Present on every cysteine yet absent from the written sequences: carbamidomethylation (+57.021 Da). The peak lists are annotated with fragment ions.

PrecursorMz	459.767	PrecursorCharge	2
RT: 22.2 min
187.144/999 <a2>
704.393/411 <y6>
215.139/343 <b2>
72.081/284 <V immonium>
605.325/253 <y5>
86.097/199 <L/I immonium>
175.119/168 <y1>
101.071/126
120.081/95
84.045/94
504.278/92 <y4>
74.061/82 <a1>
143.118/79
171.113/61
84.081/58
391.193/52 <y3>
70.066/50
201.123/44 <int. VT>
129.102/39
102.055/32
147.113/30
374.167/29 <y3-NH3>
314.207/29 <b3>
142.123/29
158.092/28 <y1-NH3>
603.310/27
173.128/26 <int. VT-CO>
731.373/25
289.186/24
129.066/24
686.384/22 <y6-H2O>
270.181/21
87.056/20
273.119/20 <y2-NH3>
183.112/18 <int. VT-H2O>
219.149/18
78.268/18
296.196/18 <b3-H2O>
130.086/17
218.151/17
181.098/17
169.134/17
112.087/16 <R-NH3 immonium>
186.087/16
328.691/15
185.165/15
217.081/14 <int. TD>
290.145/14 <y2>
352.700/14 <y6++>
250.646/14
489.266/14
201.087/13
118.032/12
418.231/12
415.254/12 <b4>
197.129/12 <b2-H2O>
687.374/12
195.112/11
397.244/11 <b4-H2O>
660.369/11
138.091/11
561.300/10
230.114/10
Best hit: TIVTITDR (99%)
Molecular formula: C39H71N11O14
Share of listed intensity explained: 74%
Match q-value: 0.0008
Observed mass: 917.519 Da
Residues the ladder does not order: T1-I2

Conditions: The sample: method: data-dependent acquisition. Digested with trypsin. Fragmentation mode: HCD.